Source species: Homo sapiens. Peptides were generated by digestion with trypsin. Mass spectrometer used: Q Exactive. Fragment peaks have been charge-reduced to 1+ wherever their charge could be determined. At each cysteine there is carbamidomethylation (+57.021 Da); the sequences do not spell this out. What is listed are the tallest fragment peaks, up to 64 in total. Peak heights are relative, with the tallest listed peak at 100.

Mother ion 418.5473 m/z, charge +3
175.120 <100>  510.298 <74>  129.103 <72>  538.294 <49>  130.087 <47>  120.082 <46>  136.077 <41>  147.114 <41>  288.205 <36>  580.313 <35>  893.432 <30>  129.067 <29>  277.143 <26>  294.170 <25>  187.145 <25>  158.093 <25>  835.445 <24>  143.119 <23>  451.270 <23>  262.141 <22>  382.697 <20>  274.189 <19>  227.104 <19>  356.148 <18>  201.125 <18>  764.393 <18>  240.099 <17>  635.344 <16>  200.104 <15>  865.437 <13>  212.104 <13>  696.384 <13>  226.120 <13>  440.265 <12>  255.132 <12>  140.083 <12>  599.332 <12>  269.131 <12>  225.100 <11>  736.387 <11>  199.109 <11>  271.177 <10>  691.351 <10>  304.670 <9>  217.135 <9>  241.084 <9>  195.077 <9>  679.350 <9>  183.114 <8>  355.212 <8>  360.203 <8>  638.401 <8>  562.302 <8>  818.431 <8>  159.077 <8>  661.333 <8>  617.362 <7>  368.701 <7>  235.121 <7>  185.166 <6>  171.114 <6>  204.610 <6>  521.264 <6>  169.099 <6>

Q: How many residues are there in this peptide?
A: The peptide has 10 residues.

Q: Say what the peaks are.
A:
120.082 imm. F
129.103 y_1-H2O+
130.087 y_1-NH3+
147.114 y_1+
262.141 y_2+
277.143 b_2-NH3+
294.170 b_2+
356.148 int PEE
382.697 b_6++
510.298 a_4+
521.264 b_4-NH3+
538.294 b_4+
635.344 b_5+
764.393 b_6+
865.437 a_7+
893.432 b_7+

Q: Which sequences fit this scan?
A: HRPFPEEVDK [0.99]

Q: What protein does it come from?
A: Ral GTPase-activating protein subunit beta (RALGAPB, Q86X10), residues 1025 to 1034.